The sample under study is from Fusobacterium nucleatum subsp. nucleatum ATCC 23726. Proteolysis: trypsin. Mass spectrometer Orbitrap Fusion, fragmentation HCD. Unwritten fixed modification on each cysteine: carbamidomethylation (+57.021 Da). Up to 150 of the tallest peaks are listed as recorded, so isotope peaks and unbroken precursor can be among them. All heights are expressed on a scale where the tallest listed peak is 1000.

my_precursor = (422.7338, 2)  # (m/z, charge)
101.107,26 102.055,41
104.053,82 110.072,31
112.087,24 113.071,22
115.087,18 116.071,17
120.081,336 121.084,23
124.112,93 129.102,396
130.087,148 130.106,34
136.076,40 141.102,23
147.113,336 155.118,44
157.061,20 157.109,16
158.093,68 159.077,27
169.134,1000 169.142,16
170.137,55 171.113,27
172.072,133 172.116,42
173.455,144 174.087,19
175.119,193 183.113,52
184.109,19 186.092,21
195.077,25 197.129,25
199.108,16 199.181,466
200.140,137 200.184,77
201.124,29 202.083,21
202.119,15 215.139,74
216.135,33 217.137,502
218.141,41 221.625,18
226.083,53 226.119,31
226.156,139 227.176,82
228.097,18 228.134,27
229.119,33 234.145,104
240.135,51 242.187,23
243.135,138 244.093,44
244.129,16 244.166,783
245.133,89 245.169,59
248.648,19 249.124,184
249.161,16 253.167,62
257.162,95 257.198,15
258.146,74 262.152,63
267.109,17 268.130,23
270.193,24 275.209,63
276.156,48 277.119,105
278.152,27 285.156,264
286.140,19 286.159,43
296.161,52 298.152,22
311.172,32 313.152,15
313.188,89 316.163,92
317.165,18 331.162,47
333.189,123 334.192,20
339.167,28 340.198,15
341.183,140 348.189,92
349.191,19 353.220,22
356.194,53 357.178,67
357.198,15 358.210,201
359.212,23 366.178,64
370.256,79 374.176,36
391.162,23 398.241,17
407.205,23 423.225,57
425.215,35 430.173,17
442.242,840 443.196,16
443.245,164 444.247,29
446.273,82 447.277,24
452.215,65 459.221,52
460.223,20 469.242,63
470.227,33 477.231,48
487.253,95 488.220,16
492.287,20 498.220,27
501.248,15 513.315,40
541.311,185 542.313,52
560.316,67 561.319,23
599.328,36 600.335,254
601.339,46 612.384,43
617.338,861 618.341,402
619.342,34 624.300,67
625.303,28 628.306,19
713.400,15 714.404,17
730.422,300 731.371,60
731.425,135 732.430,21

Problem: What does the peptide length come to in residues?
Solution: 7 residues.

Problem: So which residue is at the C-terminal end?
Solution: Lysine, K.

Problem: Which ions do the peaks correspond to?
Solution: 101.107 is imm(K), 102.055 is imm(E), 104.053 is imm(M), 129.102 is y1-H2O, 130.087 is y1-NH3, 130.106 is y1-H2O isotope, 147.113 is y1, 217.137 is a2, 218.141 is a2 isotope, 226.156 is y2-H2O, 244.129 is y4²⁺, 244.166 is y2, 245.133 is b2, 245.169 is y2 isotope, 339.167 is internal LEN-H2O, 340.198 is y3-H2O, 341.183 is y3-NH3, 357.178 is internal LEN, 358.210 is b3, 359.212 is b3 isotope, 374.176 is internal MLE, 469.242 is b4-H2O, 470.227 is y4-NH3, 487.253 is b4, 488.220 is internal MLEN, 600.335 is y5, 601.339 is y5 isotope, 731.371 is y6

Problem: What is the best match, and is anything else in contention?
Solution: LMLENPK
Confidence in the match: confident
Other candidates: none in contention
Probably co-isolated: ILGNIASR (2+), giving 175.119 is y1, 227.176 is b2, 262.152 is y2, 333.189 is y3, 398.241 is b4, 446.273 is y4, 560.316 is y5, 617.338 is y6, 730.422 is y7